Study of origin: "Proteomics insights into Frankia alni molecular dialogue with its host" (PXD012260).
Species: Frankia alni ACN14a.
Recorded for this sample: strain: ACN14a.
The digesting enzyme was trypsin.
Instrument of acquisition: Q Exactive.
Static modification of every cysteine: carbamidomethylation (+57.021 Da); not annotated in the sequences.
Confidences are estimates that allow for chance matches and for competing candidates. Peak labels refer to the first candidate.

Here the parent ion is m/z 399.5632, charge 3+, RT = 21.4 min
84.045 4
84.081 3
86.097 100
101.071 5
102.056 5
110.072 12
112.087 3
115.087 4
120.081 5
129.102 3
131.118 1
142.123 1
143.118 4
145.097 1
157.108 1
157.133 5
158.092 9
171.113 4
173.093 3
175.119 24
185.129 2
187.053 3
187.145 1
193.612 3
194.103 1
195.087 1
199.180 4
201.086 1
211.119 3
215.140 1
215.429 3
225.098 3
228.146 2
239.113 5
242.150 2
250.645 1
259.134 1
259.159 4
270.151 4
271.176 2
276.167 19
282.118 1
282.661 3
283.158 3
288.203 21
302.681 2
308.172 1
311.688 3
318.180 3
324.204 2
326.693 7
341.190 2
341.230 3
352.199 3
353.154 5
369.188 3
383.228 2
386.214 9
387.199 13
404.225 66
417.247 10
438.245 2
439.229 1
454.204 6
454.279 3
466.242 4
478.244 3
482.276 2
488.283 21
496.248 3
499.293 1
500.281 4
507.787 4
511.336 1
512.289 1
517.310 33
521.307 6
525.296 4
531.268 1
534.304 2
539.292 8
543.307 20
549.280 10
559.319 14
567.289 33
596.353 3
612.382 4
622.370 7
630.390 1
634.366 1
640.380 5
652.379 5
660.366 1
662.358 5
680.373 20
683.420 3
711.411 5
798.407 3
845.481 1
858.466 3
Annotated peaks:
  175.12 y(1) +R
  276.17 y(2) +T
  404.23 y(3) +Q
  517.31 y(4) +L
  259.16 y(4)++
  630.39 y(5) +L
  845.48 y(8) +SGA
  215.14 b(2) +LT
  352.20 b(3) +H
  439.23 b(4) +S
  496.25 b(5) +G
  567.29 b(6) +A
  680.37 b(7) +L
  157.11 y(1)-H2O
  158.09 y(1)-NH3
  386.21 y(3)-H2O
  387.20 y(3)-NH3
  193.61 y(3)-H2O++
  194.10 y(3)-NH3++
  499.29 y(4)-H2O
  500.28 y(4)-NH3
  250.65 y(4)-NH3++
  612.38 y(5)-H2O
  683.42 y(6)-H2O
  478.24 b(5)-H2O
  549.28 b(6)-H2O
  662.36 b(7)-H2O
  187.15 a(2)
  324.20 a(3)
  539.29 a(6)
  652.38 a(7)
  157.13 internal-AL-CO
  185.13 internal-AL
  211.12 internal-TH-CO
  225.10 internal-HS
  239.11 internal-TH
  242.15 internal-LQ
  282.12 internal-HSG
  353.15 internal-HSGA
  84.05 immonium Q-NH3
  86.10 immonium L/I
  101.07 immonium Q
  110.07 immonium H
  112.09 immonium R-NH3
Best match: LTHSGALLQTR 0.99
Monoisotopic mass: 1195.6673 Da; Precursor mass error: +0.4 ppm; Explained intensity: 65%; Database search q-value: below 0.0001; Protein's organism: Frankia alni; Stretches of unproven order: L1-T2